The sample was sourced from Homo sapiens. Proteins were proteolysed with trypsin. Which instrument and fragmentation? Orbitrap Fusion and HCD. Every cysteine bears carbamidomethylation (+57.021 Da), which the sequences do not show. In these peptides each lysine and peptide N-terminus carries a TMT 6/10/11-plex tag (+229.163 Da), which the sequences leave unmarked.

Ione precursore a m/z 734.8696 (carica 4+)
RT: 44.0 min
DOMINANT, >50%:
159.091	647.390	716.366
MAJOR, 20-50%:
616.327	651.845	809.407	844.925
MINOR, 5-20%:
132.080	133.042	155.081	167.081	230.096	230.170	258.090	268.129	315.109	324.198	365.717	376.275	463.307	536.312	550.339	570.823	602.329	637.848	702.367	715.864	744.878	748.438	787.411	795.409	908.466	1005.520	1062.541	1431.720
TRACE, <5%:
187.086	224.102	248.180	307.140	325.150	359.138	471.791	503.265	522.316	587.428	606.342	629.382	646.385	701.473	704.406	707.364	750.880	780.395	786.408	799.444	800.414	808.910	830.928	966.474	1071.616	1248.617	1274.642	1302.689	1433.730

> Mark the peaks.
716.366 -> b10++ | 647.390 -> y4 | 159.091 -> W immonium | 651.845 -> b9++ | 809.407 -> b11++ | 844.925 -> b12++ | 616.327 -> b8++ | 748.438 -> y5 | 230.170 -> whole tag | 550.339 -> y3 | 463.307 -> y2 | 1005.520 -> y7 | 536.312 -> b7++ | 258.090 -> int. PC | 1062.541 -> y8 | 1431.720 -> b10 | 376.275 -> y1 | 324.198 -> y4++ | 155.081 -> int. GP | 133.042 -> C(cam) immonium | 315.109 -> int. GPC | 230.096 -> int. PC-CO | 365.717 -> y5-H2O++ | 908.466 -> y6 | 359.138 -> int. PCT | 503.265 -> y7++ | 1071.616 -> b7 | 471.791 -> b6++ | 587.428 -> b1 | 629.382 -> y4-H2O | 966.474 -> b14++ | 1248.617 -> y9 | 701.473 -> b3 | 1302.689 -> b9 | 707.364 -> b10-H2O++

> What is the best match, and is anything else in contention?
KGGPGSECAEWAWGPCTPSSK (secure)